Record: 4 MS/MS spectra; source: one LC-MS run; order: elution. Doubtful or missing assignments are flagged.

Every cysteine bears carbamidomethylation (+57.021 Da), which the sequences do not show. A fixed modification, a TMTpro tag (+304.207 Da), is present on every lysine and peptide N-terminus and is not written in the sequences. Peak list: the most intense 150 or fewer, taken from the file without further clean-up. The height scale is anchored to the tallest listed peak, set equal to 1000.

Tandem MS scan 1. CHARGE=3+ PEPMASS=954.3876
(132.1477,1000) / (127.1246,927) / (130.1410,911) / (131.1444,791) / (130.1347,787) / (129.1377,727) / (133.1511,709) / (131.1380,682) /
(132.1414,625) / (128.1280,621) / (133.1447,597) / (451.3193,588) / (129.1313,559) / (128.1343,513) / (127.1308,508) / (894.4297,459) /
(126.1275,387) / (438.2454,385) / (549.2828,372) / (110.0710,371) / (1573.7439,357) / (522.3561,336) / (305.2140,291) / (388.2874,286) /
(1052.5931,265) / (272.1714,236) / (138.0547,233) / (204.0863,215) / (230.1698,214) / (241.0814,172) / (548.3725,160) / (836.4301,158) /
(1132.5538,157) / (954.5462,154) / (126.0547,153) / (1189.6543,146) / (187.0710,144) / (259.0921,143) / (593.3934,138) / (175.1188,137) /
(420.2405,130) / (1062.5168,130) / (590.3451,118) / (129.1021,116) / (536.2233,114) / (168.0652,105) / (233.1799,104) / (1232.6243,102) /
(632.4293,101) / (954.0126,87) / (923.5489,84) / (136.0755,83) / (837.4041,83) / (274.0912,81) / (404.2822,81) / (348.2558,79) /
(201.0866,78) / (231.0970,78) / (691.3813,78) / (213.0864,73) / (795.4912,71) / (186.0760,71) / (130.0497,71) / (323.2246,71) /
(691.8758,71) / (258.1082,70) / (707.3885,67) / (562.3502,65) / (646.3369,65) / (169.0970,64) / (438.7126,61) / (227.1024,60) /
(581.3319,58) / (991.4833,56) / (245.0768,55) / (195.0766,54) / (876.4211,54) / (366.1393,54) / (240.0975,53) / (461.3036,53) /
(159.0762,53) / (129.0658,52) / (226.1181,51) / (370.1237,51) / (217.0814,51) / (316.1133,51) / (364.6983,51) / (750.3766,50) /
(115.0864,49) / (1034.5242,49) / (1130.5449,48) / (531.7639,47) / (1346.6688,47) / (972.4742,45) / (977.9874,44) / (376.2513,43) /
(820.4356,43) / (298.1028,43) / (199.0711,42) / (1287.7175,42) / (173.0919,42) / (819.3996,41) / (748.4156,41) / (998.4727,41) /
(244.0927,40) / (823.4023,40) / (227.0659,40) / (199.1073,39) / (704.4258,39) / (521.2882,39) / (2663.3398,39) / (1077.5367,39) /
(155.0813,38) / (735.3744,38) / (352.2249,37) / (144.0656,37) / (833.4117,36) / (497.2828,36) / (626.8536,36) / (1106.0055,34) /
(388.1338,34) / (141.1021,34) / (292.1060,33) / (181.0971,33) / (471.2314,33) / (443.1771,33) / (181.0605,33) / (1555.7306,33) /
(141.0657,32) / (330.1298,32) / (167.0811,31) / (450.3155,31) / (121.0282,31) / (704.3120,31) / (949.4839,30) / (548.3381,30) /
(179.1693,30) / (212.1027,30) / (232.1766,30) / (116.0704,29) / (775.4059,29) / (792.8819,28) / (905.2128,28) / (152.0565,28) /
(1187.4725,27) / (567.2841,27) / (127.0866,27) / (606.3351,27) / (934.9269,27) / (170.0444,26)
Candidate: VGECSGPAAVNNSSDT[Phospho]ES[Phospho]VPS[Phospho]PR [long shot, 30%]; or VGECSGPAAVNNSS[Phospho]DTES[Phospho]VPS[Phospho]PR [long shot, 20%]; or VGECSGPAAVNNSS[Phospho]DT[Phospho]ESVPS[Phospho]PR [long shot, 15%]; or VGECSGPAAVNNS[Phospho]SDTES[Phospho]VPS[Phospho]PR [long shot, 10%]
Interpreted peaks for the leading candidate: 126.1275: reporter, 127.1246: reporter, 127.1308: reporter, 128.1280: reporter, 128.1343: reporter, 129.1313: reporter, 129.1377: reporter, 130.1347: reporter, 130.1410: reporter, 131.1380: reporter, 131.1444: reporter, 132.1414: reporter, 132.1477: reporter, 133.1447: reporter, 133.1511: reporter, 175.1188: y1, 226.1181: internal GPA, 272.1714: y2, 305.2140: intact tag, 404.2822: b1, 438.2454: y4-H3PO4, 461.3036: b2, 536.2233: y4, 562.3502: a3, 567.2841: internal PAAVNN, 590.3451: b3, 704.3120: y6-H3PO4, 750.3766: b4, 819.3996: b5-H2O, 837.4041: b5, 876.4211: b6-H2O, 894.4297: b6, 991.4833: b7, 1034.5242: a8, 1062.5168: b8, 1232.6243: b10, 1346.6688: b11

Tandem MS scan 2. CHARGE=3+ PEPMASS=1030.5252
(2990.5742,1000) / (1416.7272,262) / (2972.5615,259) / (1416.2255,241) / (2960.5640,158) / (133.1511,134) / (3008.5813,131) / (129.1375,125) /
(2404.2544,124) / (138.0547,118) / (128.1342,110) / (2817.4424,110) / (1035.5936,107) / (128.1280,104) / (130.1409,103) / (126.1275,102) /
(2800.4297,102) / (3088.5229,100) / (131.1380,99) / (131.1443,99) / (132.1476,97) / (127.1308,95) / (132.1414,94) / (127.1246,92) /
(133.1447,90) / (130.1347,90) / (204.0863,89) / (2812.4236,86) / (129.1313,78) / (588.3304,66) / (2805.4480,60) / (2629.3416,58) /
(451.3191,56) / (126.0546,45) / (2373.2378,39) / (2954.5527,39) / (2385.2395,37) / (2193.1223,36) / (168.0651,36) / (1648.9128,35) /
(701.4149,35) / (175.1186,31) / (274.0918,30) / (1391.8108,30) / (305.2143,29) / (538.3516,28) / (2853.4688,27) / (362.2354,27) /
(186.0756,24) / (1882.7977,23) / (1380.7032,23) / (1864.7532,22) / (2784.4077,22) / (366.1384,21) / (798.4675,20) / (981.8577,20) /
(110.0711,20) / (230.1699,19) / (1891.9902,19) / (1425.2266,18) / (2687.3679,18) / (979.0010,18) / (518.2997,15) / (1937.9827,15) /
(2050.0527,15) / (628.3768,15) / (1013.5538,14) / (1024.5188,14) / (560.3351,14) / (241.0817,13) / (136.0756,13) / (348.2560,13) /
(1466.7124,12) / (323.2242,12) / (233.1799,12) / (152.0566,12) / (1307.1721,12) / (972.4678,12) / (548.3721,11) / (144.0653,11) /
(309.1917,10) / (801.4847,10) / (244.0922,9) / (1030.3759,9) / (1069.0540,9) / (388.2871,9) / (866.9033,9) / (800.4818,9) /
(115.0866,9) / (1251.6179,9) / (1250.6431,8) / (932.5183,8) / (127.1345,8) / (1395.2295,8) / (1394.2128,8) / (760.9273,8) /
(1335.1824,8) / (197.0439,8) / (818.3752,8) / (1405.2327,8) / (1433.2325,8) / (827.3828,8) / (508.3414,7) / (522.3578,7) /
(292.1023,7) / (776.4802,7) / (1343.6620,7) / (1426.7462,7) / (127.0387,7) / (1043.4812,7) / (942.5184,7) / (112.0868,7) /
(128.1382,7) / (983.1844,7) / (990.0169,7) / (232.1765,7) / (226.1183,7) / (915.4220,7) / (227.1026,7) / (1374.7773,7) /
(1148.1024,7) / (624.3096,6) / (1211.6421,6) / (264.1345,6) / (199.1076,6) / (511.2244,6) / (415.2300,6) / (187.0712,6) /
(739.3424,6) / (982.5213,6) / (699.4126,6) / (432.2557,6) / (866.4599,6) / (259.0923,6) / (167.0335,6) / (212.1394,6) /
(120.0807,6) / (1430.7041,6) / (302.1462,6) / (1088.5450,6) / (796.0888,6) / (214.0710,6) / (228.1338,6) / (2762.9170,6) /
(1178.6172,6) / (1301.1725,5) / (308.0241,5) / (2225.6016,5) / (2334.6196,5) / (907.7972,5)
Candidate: GPEPLGSASS[Phospho]SSQESLRPPAAAPVLGSR [long shot, 30%]; or GPEPLGSASSSS[Phospho]QESLRPPAAAPVLGSR [long shot, 20%]; or GPEPLGSAS[Phospho]SSSQESLRPPAAAPVLGSR [long shot, 20%]; or GPEPLGSASSS[Phospho]SQESLRPPAAAPVLGSR [long shot, 20%]
Interpreted peaks for the leading candidate: 112.0868: R-NH3 immonium, 126.1275: reporter, 127.1246: reporter, 127.1308: reporter, 127.1345: reporter, 128.1280: reporter, 128.1342: reporter, 128.1382: reporter, 129.1313: reporter, 129.1375: reporter, 130.1347: reporter, 130.1409: reporter, 131.1380: reporter, 131.1443: reporter, 132.1414: reporter, 132.1476: reporter, 133.1447: reporter, 133.1511: reporter, 175.1186: y1, 302.1462: y3-NH3, 305.2143: intact tag, 362.2354: b1, 415.2300: y4-NH3, 432.2557: y4, 518.2997: y11²⁺, 560.3351: a3, 588.3304: b3, 628.3768: y6, 699.4126: y7, 760.9273: y15²⁺, 798.4675: b5, 942.5184: b7, 979.0010: b17-H3PO4²⁺, 990.0169: y20-H3PO4²⁺, 1013.5538: b8, 1024.5188: parent-H2O³⁺, 1035.5936: y11, 1069.0540: y22-H3PO4²⁺, 1251.6179: y25²⁺, 1374.7773: y14-NH3, 1391.8108: y14, 1648.9128: y16, 1891.9902: y19-H3PO4, 2050.0527: y21-H3PO4, 2404.2544: y25-H3PO4, 2817.4424: b27-H3PO4

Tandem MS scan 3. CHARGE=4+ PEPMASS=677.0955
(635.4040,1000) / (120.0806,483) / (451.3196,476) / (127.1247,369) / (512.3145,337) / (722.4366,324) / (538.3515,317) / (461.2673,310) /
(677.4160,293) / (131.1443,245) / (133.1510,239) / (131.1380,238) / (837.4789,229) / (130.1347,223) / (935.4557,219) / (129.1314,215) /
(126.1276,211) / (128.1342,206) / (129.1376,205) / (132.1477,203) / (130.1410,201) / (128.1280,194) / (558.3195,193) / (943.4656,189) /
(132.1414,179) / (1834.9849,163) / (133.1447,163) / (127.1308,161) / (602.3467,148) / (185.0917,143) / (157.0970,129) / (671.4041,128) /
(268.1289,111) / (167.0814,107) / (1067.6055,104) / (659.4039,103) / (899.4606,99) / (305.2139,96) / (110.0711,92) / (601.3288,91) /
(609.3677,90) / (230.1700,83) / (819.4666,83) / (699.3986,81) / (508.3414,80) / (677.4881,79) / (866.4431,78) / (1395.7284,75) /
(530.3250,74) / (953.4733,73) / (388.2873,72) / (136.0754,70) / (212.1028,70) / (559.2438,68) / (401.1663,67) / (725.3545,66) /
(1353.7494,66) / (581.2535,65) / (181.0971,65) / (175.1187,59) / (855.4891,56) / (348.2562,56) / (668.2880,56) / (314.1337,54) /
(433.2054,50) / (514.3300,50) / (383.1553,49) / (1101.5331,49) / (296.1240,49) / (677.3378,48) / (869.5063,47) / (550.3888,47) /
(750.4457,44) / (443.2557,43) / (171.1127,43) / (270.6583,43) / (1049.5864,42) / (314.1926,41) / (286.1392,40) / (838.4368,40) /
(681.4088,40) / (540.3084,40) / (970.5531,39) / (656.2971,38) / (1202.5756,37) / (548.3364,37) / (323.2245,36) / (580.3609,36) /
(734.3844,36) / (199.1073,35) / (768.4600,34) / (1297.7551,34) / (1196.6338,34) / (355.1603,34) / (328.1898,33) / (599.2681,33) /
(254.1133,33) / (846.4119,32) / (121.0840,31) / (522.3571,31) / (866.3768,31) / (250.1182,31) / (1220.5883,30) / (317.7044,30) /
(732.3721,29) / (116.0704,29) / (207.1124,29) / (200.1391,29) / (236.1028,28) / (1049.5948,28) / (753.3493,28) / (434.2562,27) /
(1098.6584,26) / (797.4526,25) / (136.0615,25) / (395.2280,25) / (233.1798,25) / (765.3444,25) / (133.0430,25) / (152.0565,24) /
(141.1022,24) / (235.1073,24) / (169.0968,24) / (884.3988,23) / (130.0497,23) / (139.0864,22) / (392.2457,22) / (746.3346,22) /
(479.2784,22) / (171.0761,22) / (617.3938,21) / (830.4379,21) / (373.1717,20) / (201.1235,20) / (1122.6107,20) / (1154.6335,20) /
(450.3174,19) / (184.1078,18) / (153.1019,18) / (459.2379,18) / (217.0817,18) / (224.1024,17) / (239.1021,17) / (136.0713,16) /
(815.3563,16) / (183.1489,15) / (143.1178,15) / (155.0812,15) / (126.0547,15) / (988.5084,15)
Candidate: SS[Phospho]PPLSPSTPSESPTFSPSK [very likely, 90%]; or S[Phospho]SPPLSPSTPSESPTFSPSK [long shot, 10%]
Chemical formula: C104[13C]14H188N23[15N]4O42P
Precursor mass error: +1.3 ppm
Bond coverage: 14 of 19
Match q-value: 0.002
Protein: Protein bassoon (Bsn, O88778)
Residues: 1469-1488
Interpreted peaks for the leading candidate: 120.0806: F immonium, 121.0840: F immonium iso1, 126.1276: reporter, 127.1247: reporter, 127.1308: reporter, 128.1280: reporter, 128.1342: reporter, 129.1314: reporter, 129.1376: reporter, 130.1347: reporter, 130.1410: reporter, 131.1380: reporter, 131.1443: reporter, 132.1414: reporter, 132.1477: reporter, 133.1447: reporter, 133.1510: reporter, 157.0970: internal SP-CO, 167.0814: internal SP-H2O, 171.1127: internal TP-CO, 181.0971: internal TP-H2O, 185.0917: internal SP, 199.1073: internal TP, 201.1235: internal LS, 207.1124: internal FS-CO, 217.0817: internal SE, 235.1073: internal FS, 268.1289: internal PST-H2O, 286.1392: internal PST, 296.1240: internal PSE-H2O, 305.2139: intact tag, 314.1337: internal PSE, 373.1717: internal SPST, 392.2457: b1, 395.2280: internal PPLS, 401.1663: internal PSES, 433.2054: internal SPTF, 451.3196: y1, 461.2673: b2-H3PO4, 538.3515: y2, 558.3195: b3-H3PO4, 559.2438: b2, 599.2681: internal PSTPSE, 617.3938: y3-H2O, 635.4040: y3, 656.2971: b3, 722.4366: y4, 725.3545: a4, 734.3844: y11²⁺, 753.3493: b4, 768.4600: b5-H3PO4, 855.4891: b6-H3PO4, 869.5063: y5, 935.4557: b6-H2O, 953.4733: b6, 970.5531: y6, 1049.5948: y7-H2O, 1067.6055: y7, 1154.6335: y8, 1220.5883: b9-H2O

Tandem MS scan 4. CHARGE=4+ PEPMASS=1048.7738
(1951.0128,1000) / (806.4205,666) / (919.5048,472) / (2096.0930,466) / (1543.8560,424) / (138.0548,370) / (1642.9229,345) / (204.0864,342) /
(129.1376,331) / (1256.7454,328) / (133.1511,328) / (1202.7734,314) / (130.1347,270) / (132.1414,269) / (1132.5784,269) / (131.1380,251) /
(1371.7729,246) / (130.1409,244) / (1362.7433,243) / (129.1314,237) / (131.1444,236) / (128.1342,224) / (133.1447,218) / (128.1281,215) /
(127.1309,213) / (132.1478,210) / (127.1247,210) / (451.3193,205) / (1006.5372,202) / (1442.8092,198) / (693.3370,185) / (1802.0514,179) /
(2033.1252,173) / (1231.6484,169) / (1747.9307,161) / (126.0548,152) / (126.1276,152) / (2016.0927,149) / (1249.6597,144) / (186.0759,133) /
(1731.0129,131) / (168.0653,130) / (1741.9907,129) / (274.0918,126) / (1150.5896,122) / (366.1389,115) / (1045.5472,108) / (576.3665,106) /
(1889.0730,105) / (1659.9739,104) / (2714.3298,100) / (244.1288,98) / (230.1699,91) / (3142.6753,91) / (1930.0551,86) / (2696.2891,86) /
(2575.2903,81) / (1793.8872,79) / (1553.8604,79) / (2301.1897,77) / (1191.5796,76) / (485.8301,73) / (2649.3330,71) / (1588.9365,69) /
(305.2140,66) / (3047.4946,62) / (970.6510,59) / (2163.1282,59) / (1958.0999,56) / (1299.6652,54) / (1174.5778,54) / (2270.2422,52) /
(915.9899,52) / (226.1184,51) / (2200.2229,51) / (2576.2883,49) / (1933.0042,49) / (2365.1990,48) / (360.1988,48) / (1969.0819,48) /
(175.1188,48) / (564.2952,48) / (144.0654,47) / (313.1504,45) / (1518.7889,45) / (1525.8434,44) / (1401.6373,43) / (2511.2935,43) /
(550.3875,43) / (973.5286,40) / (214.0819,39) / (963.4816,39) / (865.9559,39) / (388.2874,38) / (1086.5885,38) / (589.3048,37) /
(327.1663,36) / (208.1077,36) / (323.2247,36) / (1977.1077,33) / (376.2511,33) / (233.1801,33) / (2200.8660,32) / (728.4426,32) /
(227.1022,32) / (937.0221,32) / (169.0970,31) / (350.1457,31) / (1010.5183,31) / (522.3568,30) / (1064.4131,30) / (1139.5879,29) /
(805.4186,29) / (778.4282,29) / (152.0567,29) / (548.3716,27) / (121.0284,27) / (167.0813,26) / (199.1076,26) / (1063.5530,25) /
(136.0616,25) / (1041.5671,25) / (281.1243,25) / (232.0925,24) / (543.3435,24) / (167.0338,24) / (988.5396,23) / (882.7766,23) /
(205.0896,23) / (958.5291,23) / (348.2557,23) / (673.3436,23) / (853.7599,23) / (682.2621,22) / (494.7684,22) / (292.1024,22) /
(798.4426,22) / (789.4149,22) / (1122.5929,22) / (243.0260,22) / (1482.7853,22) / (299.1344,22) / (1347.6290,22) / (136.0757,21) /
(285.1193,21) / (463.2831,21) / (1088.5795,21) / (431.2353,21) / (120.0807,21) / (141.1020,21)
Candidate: GSDELLSGSVLSSPNS[Phospho]NM[Oxidation]SGMVVTAN[Deamidated]GNDSKK [very likely, 90%]
Chemical formula: C152[13C]21H291N40[15N]6O66PS2
Precursor mass error: +3.0 ppm
Bond coverage: 21 of 31
Protein: Polypyrimidine tract-binding protein 2 (Ptbp2, Q66H20)
Residues: 15-46
Interpreted peaks: 126.1276: reporter, 127.1247: reporter, 127.1309: reporter, 128.1281: reporter, 128.1342: reporter, 129.1314: reporter, 129.1376: reporter, 130.1347: reporter, 130.1409: reporter, 131.1380: reporter, 131.1444: reporter, 132.1414: reporter, 132.1478: reporter, 133.1447: reporter, 133.1511: reporter, 214.0819: internal SGS-H2O, 226.1184: internal GSV-H2O, 232.0925: internal SGS, 244.1288: internal GSV, 281.1243: internal SPN-H2O, 299.1344: internal SPN, 305.2140: intact tag, 431.2353: internal MVVT, 451.3193: y1, 485.8301: y3²⁺, 543.3435: y4²⁺, 564.2952: b3, 693.3370: b4, 778.4282: a5, 806.4205: b5, 919.5048: b6, 937.0221: y12²⁺, 970.6510: y3, 1006.5372: b7, 1045.5472: b8-H2O, 1063.5530: b8, 1122.5929: a9, 1132.5784: b9-H2O, 1139.5879: y16²⁺, 1150.5896: b9, 1231.6484: b10-H2O, 1249.6597: b10, 1256.7454: y6, 1362.7433: b11, 1371.7729: y7, 1442.8092: y8, 1518.7889: b13-H2O, 1525.8434: y9-H2O, 1543.8560: y9, 1642.9229: y10, 1741.9907: y11, 1930.0551: y13

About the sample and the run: The biological material was derived from Rattus norvegicus. Hippocampus homogenized in 8 M urea/HEPES by sonication, reduced with TCEP, alkylated with iodoacetamide, trypsin digested; TMTpro labelled, fractionated, phosphopeptides enriched for phospho runs; analysed on Q Exactive HF. Recorded for this sample: material: hippocampus; time: aged (70 weeks old at start); extract: phosphopeptide enrichment; tmt mix: ethanol gavage and water gavage rats; fraction: 11. Proteins were digested with trypsin. Mass spectrometer used: Q Exactive HF.